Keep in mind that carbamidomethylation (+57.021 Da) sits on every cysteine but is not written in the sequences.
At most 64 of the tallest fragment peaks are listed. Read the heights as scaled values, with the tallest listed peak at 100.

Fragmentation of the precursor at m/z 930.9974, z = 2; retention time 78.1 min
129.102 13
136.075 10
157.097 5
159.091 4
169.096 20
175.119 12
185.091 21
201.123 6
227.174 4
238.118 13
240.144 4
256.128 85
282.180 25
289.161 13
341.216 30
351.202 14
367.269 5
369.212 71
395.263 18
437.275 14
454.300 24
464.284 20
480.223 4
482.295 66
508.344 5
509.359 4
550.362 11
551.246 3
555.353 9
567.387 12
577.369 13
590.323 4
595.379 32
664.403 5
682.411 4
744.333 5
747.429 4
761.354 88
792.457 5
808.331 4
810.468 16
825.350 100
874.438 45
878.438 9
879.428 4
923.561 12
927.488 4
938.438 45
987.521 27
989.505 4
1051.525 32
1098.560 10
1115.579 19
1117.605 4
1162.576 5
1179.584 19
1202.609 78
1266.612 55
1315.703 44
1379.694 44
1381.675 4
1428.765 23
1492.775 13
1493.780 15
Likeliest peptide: SPALLLSQLLPYM[Oxidation]ENR
Reliability: 99%
Modified residues: oxidation on M13
Calculated monoisotopic mass: 1859.9815 Da
Precursor error: -0.7 ppm
Matched intensity: 89%
Bonds covered: 11 of 15
From protein: Dehydrogenase/reductase SDR family member 2, mitochondrial (DHRS2, Q13268)
Protein's organism: Homo sapiens
Precursor neutral mass: 1859.980 Da
Order not shown by the fragments: S1-P2, P11-E14
Fragment matches: 136.08 is imm Y | 157.10 is a2 | 169.10 is int(PA) | 175.12 is y1 | 185.09 is b2 | 201.12 is int(LS) | 227.17 is int(LL) | 238.12 is b3-H2O | 256.13 is b3 | 282.18 is int(PAL) | 289.16 is y2 | 341.22 is a4 | 351.20 is b4-H2O | 369.21 is b4 | 395.26 is int(PALL) | 454.30 is a5 | 464.28 is b5-H2O | 482.30 is b5 | 508.34 is int(PALLL) | 567.39 is a6 | 577.37 is b6-H2O | 595.38 is b6 | 664.40 is b7-H2O | 682.41 is b7 | 761.35 is y6-CH4SO | 792.46 is b8-H2O | 808.33 is y6-NH3 | 810.47 is b8 | 825.35 is y6 | 874.44 is y7-CH4SO | 923.56 is b9 | 938.44 is y7 | 987.52 is y8-CH4SO | 1051.53 is y8 | 1115.58 is y9-CH4SO | 1179.58 is y9 | 1202.61 is y10-CH4SO | 1266.61 is y10 | 1315.70 is y11-CH4SO | 1379.69 is y11 | 1492.78 is y12 | 1493.78 is y12 isotope

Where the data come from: Taxonomy: Homo sapiens. Conditions of this sample: material: urine; method: MStern blot, Q Exactive, 75 min gradient, DDA. Protein cleavage by trypsin. These are HCD spectra.